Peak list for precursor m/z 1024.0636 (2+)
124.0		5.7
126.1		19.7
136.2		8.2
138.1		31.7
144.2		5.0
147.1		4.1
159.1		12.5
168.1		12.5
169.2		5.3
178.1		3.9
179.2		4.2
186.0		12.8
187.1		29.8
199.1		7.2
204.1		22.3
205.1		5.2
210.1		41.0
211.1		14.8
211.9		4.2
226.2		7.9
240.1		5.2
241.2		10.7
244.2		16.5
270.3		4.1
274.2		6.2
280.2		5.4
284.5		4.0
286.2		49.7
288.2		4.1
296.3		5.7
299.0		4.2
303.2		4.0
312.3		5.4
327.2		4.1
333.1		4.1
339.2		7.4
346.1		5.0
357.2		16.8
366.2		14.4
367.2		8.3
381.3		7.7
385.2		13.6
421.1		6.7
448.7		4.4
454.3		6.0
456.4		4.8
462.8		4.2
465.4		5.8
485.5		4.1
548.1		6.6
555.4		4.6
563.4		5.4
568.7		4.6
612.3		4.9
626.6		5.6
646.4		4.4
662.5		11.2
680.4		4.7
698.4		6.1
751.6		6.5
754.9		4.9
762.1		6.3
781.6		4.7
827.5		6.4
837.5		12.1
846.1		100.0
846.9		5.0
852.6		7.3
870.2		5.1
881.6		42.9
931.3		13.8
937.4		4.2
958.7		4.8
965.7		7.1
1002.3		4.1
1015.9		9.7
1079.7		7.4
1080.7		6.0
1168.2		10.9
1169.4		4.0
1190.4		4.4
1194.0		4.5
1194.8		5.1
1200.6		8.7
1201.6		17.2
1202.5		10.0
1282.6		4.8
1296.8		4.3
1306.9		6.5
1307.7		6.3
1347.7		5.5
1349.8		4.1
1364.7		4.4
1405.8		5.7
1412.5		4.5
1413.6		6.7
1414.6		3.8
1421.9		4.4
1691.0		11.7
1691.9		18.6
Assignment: SVVAPATDGGLNLTSTFLRK (confidence 0.99)
Modified residues: none; Formula: C90H151N25O29; Calculated monoisotopic mass: 2046.1110 Da; Error: +0.8 ppm; Explained intensity: 36%; Backbone bonds with an ion: 12 of 19; Order taken from the database: S1-V2, A6-T7, D8-L11, S15-T16, F17-L18
Assignments: 147.1 -> y1; 159.1 -> a2; 187.1 -> b2; 286.2 -> b3; 303.2 -> y2; 339.2 -> b4-H2O; 357.2 -> b4; 454.3 -> b5; 563.4 -> y4; 646.4 -> y5-H2O; 846.1 -> y16++; 852.6 -> y7; 881.6 -> y17++; 931.3 -> y18++; 965.7 -> y8; 1015.9 -> parent-NH3++; 1079.7 -> y9; 1080.7 -> y9 M+1; 1296.8 -> b14; 1421.9 -> y13; 1691.0 -> y16

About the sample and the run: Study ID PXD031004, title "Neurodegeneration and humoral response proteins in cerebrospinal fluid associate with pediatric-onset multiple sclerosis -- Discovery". Sampled organism(s): Homo sapiens. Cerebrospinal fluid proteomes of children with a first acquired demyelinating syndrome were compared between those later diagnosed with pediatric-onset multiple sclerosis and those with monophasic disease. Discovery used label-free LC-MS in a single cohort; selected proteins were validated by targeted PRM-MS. The sample: material: cerebrospinal fluid; time: first demyelinating attack. Peptides were produced with trypsin as the protease. Spectra were acquired on Orbitrap Fusion. Low-resolution MS/MS; allow 0.5 m/z on fragment masses.